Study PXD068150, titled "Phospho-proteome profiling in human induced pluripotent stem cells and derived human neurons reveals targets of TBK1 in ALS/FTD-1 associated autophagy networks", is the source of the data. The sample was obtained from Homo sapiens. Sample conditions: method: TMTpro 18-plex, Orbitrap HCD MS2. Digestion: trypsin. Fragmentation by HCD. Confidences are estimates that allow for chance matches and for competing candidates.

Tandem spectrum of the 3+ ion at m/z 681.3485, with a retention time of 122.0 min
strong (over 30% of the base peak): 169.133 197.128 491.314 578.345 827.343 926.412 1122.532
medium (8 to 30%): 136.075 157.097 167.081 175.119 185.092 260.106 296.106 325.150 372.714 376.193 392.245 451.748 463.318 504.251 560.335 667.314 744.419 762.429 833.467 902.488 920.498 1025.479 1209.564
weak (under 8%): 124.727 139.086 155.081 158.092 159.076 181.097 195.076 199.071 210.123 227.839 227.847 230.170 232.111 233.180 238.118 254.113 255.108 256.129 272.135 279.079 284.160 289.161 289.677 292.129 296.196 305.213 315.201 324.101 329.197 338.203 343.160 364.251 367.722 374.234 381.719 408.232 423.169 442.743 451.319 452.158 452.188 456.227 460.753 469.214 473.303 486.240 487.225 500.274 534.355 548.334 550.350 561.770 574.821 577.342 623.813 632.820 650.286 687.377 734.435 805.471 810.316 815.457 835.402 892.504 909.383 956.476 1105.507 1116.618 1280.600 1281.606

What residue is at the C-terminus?
Arginine [R].

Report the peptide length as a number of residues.
Its length is 16 residues.

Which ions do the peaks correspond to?
136.075	immonium Y
157.097	int SP-CO
158.092	y1-NH3
159.076	int SA
167.081	int SP-H2O
169.133	int PV-CO
175.119	y1
185.092	int SP
197.128	int PV
232.111	int VC(cam)-CO
238.118	int PSA-H2O
256.129	int PSA
260.106	int VC(cam)
272.135	y2-NH3
284.160	int VSP
289.161	y2
292.129	int YQ
296.106	int C(cam)Y-CO
296.196	int PVV
305.213	cleaved tag
324.101	int C(cam)Y
343.160	int SPSA
364.251	a1
376.193	y3
392.245	b1
423.169	int VC(cam)Y
452.158	int C(cam)YQ
456.227	int PVVC(cam)
463.318	a2
473.303	b2-H2O
486.240	y4-H2O
487.225	y4-NH3
491.314	b2
504.251	y4
550.350	a3
560.335	b3-H2O
561.770	y9++
578.345	b3
650.286	y5-NH3
667.314	y5
734.435	a5
744.419	b5-H2O
762.429	b5
805.471	a6
810.316	y6-NH3
815.457	b6-H2O
827.343	y6
833.467	b6
892.504	a7
902.488	b7-H2O
909.383	y7-NH3
920.498	b7
926.412	y7
1025.479	y8
1105.507	y9-NH3
1116.618	b9
1122.532	y9
1209.564	y10
1280.600	y11
1281.606	y11 13C

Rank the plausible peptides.
(tmtpro)-SVSPSASPVVC(cam)YQSNR
Confidence in the match: secure

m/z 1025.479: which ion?
m/z 1025.479 is labelled y8, which refers to the last 8 residues (VVCYQSNR), charge 1+.

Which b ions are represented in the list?
b1, b2, b3, b5, b6, b7 and b9.

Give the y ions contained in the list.
y1, y2, y3, y4, y5, y6, y7, y8, y9, y10 and y11.